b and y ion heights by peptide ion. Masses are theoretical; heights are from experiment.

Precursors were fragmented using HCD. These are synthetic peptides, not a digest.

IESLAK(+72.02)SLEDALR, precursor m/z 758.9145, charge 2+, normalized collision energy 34
175.119|56 y1
243.134|58 b2
288.203|21 y2
330.166|25 b3
359.240|29 y3
401.221|47 b7^2+
474.267|52 y4
702.372|100 y12^2+
803.426|64 y7
1003.542|49 y8
1074.579|59 y9
1274.695|39 y11

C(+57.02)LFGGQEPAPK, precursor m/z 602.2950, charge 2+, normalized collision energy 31
147.113|65 y1
244.166|54 y2
271.153|2 y5^2+
274.122|58 b2
315.203|6 y3
392.203|4 y8^2+
412.255|64 y4
421.190|22 b3
478.212|11 b4
541.298|5 y5
663.292|3 b6
669.357|6 y6
726.378|20 y7
783.400|58 y8
889.387|9 b8
930.468|100 y9
1043.552|10 y10
1057.477|12 b10

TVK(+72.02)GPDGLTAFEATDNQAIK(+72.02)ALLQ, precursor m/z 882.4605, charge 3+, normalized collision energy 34
147.076|100 y1
201.123|10 b2
260.160|66 y2
373.245|4 y3
401.239|25 b3
444.282|4 y4
458.261|6 b4
471.251|7 b9^2+
506.769|4 b10^2+
644.398|4 y5
644.825|3 b12^2+
670.341|2 b6
727.362|7 b7
840.446|14 b8
845.402|13 b16^2+
909.431|7 b17^2+
941.494|12 b9
944.950|8 b18^2+
1012.531|21 b10
1159.599|10 b11
1288.642|7 b12
1359.679|7 b13
1460.727|3 b14

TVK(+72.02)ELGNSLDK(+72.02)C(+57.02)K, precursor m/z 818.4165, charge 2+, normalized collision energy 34
147.113|62 y1
201.123|75 b2
401.239|100 b3
530.282|41 b4
936.445|37 y7
993.467|56 y8

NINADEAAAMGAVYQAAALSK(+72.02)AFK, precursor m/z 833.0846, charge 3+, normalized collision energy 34
147.113|23 y1
183.113|13 y3^2+
228.134|56 b2
283.171|3 y4^2+
294.181|26 y2
342.177|23 b3
365.218|33 y3
383.229|7 y6^2+
413.214|13 b4
454.266|3 y8^2+
528.241|8 b5
565.334|36 y4
652.366|79 y5
657.284|10 b6
728.321|13 b7
765.451|52 y6
799.358|24 b8
836.488|70 y7
870.395|44 b9
907.525|97 y8
978.562|100 y9
1001.436|17 b10
1058.457|17 b11
1106.620|40 y10
1129.494|24 b12
1228.563|11 b13
1269.684|61 y11
1368.752|12 y12
1439.789|4 y13
1496.811|12 y14
1627.851|4 y15
1698.888|2 y16

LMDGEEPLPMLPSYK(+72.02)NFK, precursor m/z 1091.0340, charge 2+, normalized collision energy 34
147.113|13 y1
245.132|9 b2
294.181|10 y2
360.159|7 b3
408.224|14 y3
417.180|5 b4
608.340|18 y4
648.836|4 y10^2+
771.404|10 y5
858.436|6 y6
955.488|100 y7
1068.572|16 y8
1296.666|52 y10
1506.802|22 y12

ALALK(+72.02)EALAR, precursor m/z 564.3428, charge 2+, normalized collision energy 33
175.119|34 y1
185.128|70 b2
246.156|13 y2
256.166|48 b3
280.164|1 y5^2+
359.240|13 y3
369.250|4 b4
380.222|19 y6^2+
430.277|31 y4
436.764|13 y7^2+
472.282|2 y8^2+
559.320|74 y5
698.408|1 b6
759.436|100 y6
769.445|1 b7
872.520|58 y7
943.557|99 y8
1056.641|2 y9

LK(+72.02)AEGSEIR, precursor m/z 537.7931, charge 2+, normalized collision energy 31
175.119|8 y1
288.203|9 y2
314.207|32 b2
385.245|7 b3
417.246|1 y3
481.251|12 y8^2+
504.278|2 y4
514.287|1 b4
561.299|19 y5
571.309|1 b5
658.341|1 b6
690.342|25 y6
761.379|100 y7
787.383|1 b7
900.467|1 b8
961.495|9 y8

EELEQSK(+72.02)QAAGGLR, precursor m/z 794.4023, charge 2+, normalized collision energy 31
175.119|63 y1
259.092|91 b2
288.203|10 y2
336.693|1 y7^2+
345.224|21 y3
372.177|28 b3
402.246|65 y4
436.751|7 y8^2+
473.283|43 y5
480.267|6 y9^2+
501.219|15 b4
544.320|96 y6
558.264|6 b9^2+
593.783|1 b10^2+
629.278|2 b5
665.360|8 y12^2+
672.379|81 y7
707.346|1 b13^2+
716.310|2 b6
872.495|54 y8
916.426|3 b7
959.527|100 y9
1044.484|1 b8
1087.585|78 y10
1186.559|1 b10
1216.628|49 y11
1329.712|9 y12

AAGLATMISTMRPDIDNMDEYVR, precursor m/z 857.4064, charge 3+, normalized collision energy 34
143.081|25 b2
175.119|44 y1
200.103|69 b3
274.187|3 y2
313.187|27 b4
384.224|7 b5
437.251|13 y3
485.272|5 b6
566.293|52 y4
616.312|1 b7
681.320|5 y5
683.801|2 y11^2+
761.851|4 y12^2+
812.361|4 y6
827.372|8 y13^2+
877.895|14 y14^2+
921.411|65 y15^2+
926.404|44 y7
977.953|66 y16^2+
1041.431|7 y8
1043.474|50 y17^2+
1093.998|86 y18^2+
1129.516|100 y19^2+
1154.515|30 y9
1186.058|6 y20^2+
1204.618|1 b12
1214.569|20 y21^2+
1269.542|2 y10
1366.594|36 y11

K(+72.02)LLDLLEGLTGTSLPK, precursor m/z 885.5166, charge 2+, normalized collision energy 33
147.113|14 y1
244.166|85 y2
314.207|100 b2
357.250|14 y3
427.292|75 b3
444.282|11 y4
542.318|65 b4
545.329|9 y5
602.351|27 y6
655.403|18 b5
703.398|30 y7
816.483|8 y8
873.504|67 y9
954.551|6 b8
1002.547|67 y10
1115.631|63 y11
1228.715|24 y12
1326.751|6 b12
1343.742|43 y13
1456.826|48 y14

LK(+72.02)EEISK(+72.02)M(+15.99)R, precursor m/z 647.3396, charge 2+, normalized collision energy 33
175.119|11 y1
305.155|1 y4^2+
314.207|58 b2
322.154|6 y2
361.697|1 y5^2+
443.250|20 b3
522.270|8 y3
572.293|11 b4
590.798|7 y8^2+
609.302|42 y4
685.377|1 b5
722.387|27 y5
851.429|40 y6
980.472|100 y7
1180.588|9 y8

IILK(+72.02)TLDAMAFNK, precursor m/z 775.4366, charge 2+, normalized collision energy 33
147.113|18 y1
227.175|100 b2
261.156|51 y2
340.259|10 b3
408.224|33 y3
479.261|35 y4
610.302|19 y5
681.339|28 y6
796.366|33 y7
909.450|39 y8
1010.498|93 y9
1210.614|40 y10
1323.698|42 y11